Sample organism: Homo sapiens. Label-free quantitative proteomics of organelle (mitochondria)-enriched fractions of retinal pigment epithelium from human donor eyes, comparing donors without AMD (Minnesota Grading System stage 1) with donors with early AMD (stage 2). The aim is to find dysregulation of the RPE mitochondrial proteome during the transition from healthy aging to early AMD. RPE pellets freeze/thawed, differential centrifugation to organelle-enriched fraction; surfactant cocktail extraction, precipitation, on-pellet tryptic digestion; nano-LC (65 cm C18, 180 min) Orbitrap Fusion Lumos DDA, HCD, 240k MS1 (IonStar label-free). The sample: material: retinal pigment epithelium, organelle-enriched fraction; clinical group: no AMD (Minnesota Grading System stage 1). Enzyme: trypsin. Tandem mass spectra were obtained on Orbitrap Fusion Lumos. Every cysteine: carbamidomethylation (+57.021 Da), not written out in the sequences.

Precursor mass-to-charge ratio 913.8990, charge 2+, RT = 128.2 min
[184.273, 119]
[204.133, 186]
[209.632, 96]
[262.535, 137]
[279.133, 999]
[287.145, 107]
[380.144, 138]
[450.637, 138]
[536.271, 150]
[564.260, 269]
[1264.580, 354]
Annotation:
279.133,y2
380.144,b3
Hits:
  TYDMIQYYQNDIPY [uncertain]
Precursor neutral mass: 1825.783 Da